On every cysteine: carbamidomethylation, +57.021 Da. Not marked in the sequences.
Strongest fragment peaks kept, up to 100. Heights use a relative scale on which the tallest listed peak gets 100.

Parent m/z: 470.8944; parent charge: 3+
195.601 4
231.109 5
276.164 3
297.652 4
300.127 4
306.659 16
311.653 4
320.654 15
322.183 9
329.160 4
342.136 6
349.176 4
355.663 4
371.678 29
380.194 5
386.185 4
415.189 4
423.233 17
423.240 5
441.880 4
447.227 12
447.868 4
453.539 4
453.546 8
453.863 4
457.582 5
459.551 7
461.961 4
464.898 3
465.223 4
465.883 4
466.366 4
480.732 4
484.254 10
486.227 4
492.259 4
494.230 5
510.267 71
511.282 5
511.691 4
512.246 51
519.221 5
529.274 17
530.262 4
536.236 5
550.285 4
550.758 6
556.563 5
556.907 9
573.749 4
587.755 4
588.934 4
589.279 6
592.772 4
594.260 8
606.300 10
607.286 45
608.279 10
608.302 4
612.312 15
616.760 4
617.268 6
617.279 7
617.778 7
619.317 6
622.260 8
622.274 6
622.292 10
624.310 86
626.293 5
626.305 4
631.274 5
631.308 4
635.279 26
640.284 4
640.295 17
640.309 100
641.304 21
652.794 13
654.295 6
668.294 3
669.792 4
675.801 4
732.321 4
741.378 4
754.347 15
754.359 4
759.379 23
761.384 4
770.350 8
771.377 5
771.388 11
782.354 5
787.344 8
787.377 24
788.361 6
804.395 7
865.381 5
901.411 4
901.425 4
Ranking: {"PREEQFNSTFR": "99%"}
Modifications: none
Elemental formula: C61H91N19O20
Backbone bonds with an ion: 6 of 10
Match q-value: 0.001
Stretches of unproven order: P1-E4, F10-R11
Ions assigned: 311.653 -> b5-H2O^2, 320.654 -> b5^2, 322.183 -> y2, 386.185 -> y6^2, 423.233 -> y3, 464.898 -> p-H2O^3, 465.223 -> p-NH3^3, 484.254 -> a4, 492.259 -> y4-H2O, 494.230 -> b4-H2O, 510.267 -> y4, 512.246 -> b4, 519.221 -> internal EQFN, 536.236 -> b9-H2O^2, 606.300 -> y5-H2O, 607.286 -> y5-NH3, 612.312 -> a5, 622.292 -> b5-H2O, 624.310 -> y5, 640.309 -> b5, 754.347 -> y6-NH3, 759.379 -> a6, 770.350 -> b6-NH3, 771.377 -> y6, 787.377 -> b6, 901.411 -> b7

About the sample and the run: Organism(s): Candidatus Lokiarchaeum ossiferum. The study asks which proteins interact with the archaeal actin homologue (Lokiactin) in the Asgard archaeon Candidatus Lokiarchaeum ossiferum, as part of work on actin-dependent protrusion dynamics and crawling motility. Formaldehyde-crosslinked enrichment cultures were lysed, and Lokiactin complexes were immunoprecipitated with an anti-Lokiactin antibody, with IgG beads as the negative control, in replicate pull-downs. Experimental condition: material: formaldehyde-crosslinked cell lysate; treatment: IgG beads (control); extract: immunoprecipitation, on-bead digest. The protease here was trypsin. The experiment used timsTOF HT as its mass spectrometer.